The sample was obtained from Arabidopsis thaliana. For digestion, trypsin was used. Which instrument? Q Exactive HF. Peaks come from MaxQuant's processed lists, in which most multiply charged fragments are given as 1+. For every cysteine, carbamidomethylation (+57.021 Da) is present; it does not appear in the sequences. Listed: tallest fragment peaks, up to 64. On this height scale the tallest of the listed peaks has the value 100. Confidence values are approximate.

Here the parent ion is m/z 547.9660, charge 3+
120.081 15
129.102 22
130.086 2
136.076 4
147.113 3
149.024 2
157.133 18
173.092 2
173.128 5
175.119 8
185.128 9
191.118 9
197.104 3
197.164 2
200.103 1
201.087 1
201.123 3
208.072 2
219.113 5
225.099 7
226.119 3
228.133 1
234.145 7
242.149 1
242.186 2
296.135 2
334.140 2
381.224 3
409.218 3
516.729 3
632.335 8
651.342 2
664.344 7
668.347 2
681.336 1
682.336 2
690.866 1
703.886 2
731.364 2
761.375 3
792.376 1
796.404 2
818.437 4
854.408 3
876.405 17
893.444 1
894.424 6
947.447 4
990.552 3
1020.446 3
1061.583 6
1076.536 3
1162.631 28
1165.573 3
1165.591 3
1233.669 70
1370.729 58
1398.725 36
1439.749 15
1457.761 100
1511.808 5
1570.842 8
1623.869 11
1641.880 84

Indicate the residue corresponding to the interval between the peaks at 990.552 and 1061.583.
Peak-to-peak difference 71.031; matches alanine (A), residue mass 71.037.

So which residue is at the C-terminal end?
R, that is, arginine.

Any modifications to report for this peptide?
No modifications to list.

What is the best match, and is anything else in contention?
ALSHATAGLRPAASYR, firm, 99%

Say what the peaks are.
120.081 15 ?
129.102 22 ?
130.086 2 ?
136.076 4 Y immonium
147.113 3 ?
149.024 2 ?
157.133 18 a2
173.092 2 AT internal
173.128 5 LS-28 internal
175.119 8 y1
185.128 9 b2
191.118 9 ?
197.104 3 SH-28 internal
197.164 2 ?
200.103 1 ?
201.087 1 ?
201.123 3 LS internal
208.072 2 ?
219.113 5 ?
225.099 7 SH internal
226.119 3 ?
228.133 1 ?
234.145 7 ?
242.149 1 AGL internal
242.186 2 ?
296.135 2 SHA internal
334.140 2 ?
381.224 3 a4
409.218 3 b4
516.729 3 ?
632.335 8 ?
651.342 2 ?
664.344 7 y6
668.347 2 ?
681.336 1 ?
682.336 2 ?
690.866 1 ?
703.886 2 ?
731.364 2 ?
761.375 3 ?
792.376 1 ?
796.404 2 ?
818.437 4 ?
854.408 3 ?
876.405 17 ?
893.444 1 ?
894.424 6 ?
947.447 4 ?
990.552 3 y9
1020.446 3 ?
1061.583 6 y10
1076.536 3 ?
1162.631 28 y11
1165.573 3 ?
1165.591 3 ?
1233.669 70 y12
1370.729 58 y13
1398.725 36 ?
1439.749 15 y14-18
1457.761 100 y14
1511.808 5 ?
1570.842 8 y15
1623.869 11 ?
1641.880 84 precursor

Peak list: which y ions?
y1, y6, y9, y10, y11, y12, y13, y14 and y15.